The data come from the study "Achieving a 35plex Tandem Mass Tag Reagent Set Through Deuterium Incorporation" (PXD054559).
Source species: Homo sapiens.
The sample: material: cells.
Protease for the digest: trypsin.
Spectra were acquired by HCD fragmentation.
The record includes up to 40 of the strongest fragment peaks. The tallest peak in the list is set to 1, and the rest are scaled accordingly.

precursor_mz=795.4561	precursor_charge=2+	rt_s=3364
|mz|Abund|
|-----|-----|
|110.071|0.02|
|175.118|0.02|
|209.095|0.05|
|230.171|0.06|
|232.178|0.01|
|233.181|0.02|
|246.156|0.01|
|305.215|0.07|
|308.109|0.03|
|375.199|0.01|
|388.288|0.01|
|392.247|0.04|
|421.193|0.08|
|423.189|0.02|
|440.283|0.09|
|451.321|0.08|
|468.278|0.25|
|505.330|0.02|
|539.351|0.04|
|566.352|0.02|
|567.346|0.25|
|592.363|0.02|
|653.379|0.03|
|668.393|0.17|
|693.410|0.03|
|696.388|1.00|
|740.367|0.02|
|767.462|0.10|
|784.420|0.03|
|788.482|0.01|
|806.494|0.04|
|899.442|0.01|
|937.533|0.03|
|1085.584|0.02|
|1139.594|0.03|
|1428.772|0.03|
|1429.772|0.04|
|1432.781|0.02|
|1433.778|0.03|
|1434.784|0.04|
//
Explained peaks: 451.321 [y1] | 566.352 [y2] | 653.379 [y3] | 784.420 [y4] | 1085.584 [y7] | 392.247 [b1] | 505.330 [b2] | 592.363 [b3] | 693.410 [b4] | 806.494 [b5] | 937.533 [b6] | 1139.594 [b8] | 788.482 [b5-H2O] | 305.215 [intact tag]
Ranked matches:
1. [TMTpro]-SISTLMSDK[TMTpro], probability 90%
Monoisotopic mass: 1588.8991 Da; Explained intensity: 16%; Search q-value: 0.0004; Source protein: Anion exchange protein 2 (SLC4A2, P04920); Residues: 575-583; Residues the ladder does not order: none